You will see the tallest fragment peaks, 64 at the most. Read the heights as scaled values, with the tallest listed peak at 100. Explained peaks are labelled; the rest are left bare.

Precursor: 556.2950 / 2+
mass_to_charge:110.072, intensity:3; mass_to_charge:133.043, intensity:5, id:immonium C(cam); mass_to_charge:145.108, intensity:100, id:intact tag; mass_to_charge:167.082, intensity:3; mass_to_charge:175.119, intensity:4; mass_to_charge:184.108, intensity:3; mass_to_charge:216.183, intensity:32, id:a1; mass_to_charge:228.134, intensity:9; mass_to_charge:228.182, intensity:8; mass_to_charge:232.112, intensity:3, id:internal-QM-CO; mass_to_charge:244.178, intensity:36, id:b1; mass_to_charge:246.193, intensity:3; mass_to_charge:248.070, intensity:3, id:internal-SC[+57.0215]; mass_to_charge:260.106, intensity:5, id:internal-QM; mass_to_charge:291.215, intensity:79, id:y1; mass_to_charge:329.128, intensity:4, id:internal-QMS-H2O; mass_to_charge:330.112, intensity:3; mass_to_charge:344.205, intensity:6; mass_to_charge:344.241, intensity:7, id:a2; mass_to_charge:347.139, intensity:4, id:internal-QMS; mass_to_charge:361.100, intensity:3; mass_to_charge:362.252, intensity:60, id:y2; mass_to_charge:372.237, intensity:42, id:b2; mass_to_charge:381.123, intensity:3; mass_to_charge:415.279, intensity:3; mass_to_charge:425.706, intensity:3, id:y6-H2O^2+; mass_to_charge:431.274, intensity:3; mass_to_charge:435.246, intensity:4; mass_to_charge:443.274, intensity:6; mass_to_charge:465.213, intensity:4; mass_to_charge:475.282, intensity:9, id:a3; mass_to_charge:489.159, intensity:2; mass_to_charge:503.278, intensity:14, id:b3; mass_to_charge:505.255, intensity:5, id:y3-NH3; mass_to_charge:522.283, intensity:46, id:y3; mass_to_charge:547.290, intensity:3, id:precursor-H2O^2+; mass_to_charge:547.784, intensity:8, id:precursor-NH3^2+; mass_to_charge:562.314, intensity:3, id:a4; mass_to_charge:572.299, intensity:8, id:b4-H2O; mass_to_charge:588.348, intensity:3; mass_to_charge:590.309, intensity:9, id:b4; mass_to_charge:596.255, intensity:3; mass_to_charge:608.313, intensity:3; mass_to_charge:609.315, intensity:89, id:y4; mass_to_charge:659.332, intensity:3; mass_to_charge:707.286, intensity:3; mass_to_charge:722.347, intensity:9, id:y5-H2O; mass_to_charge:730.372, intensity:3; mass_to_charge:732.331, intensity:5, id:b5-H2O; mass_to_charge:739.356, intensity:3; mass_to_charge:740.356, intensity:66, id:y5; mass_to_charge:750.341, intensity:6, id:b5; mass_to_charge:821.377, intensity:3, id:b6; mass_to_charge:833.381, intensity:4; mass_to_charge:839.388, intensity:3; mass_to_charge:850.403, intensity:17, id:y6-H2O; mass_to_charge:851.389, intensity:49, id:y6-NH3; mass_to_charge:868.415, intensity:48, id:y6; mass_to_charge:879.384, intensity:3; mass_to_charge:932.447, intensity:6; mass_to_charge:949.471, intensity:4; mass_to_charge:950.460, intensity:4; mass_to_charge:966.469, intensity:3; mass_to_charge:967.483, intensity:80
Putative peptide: [+144.1021]-VQMSC[+57.0215]AK[+144.1021] - 99%
Elemental formula: C40[13C]6H82N12[15N]2O13S2 | Calculated mass: 1110.5769 Da | Precursor error: -1.3 ppm | Explained intensity: 80% | Measured neutral mass: 1110.575 Da | Order taken from the database: none

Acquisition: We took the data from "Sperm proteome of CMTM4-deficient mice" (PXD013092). Sample origin: Mus musculus. Experimental condition: material: sperm; itraq mix: Cmtm4 knockout and wild type. Protein digestion was performed with trypsin. Spectrometer: Q Exactive.